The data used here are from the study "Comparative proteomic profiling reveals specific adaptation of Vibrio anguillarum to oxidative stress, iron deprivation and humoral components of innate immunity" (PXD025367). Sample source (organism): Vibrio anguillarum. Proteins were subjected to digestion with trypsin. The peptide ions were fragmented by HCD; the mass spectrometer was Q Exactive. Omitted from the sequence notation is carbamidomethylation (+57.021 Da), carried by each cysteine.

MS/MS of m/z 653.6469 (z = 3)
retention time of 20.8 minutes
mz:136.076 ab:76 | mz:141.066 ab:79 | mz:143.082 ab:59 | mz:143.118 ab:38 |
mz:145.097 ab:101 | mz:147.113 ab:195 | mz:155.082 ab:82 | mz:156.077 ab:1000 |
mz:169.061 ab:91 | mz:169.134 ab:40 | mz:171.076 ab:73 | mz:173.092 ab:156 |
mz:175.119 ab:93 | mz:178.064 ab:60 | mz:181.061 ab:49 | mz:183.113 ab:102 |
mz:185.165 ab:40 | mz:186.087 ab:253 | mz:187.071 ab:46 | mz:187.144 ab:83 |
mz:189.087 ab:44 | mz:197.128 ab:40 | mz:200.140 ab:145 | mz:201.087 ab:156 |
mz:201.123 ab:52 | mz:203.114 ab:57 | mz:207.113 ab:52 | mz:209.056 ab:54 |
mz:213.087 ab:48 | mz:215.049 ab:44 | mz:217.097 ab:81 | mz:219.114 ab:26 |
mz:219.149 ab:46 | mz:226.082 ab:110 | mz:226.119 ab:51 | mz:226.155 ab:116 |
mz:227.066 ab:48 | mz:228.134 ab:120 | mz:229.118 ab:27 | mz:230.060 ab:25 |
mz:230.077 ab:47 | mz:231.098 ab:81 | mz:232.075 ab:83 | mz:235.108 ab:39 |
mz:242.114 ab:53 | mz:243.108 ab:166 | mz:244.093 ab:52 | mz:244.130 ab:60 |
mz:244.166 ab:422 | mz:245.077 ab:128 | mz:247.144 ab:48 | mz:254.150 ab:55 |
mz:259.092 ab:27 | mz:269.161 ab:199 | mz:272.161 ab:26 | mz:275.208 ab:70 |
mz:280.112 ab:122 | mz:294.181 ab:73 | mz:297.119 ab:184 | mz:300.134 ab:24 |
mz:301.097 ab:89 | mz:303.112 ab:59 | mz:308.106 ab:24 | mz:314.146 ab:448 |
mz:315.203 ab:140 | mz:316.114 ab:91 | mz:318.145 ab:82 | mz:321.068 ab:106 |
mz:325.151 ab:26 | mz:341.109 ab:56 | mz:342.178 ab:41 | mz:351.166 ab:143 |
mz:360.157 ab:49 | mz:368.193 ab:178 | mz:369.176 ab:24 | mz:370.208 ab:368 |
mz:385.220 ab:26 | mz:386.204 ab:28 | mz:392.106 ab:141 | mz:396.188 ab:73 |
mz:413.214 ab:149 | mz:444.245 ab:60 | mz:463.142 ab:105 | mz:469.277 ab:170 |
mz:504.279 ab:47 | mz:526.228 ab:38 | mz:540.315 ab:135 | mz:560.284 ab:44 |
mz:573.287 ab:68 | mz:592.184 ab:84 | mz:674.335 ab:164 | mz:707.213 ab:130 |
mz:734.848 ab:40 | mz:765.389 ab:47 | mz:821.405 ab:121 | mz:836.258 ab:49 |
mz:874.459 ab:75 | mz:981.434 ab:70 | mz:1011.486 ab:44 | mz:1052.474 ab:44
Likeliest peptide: ANQVFSTAEDNQNAVTIH, 99%
Mods: none
Chemical formula: C82H127N25O31
Theoretical neutral mass: 1957.9130 Da
Precursor error: +3.0 ppm
Matched intensity: 35%
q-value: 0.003
Source protein: Chaperone protein DnaK (dnaK, A0AAW4BBY5)
Precursor neutral mass: 1957.919 Da
Termini: one end was not made by the enzyme
Residues whose order the peaks leave open: A1-N2, S6-E9, D10-N13
Identified fragments:
mz,ion
156.077,y1+
169.061,b2-NH3+
186.087,b2+
254.150,AVT-H2O internal
269.161,y2+
272.161,AVT internal
297.119,b3-NH3+
314.146,b3+
316.114,AED internal
342.178,NQV internal
370.208,y3+
385.220,a4+
386.204,NAVT internal
396.188,b4-NH3+
413.214,b4+
469.277,y4+
540.315,y5+
560.284,b5+
765.389,y7-NH3+
1011.486,y9+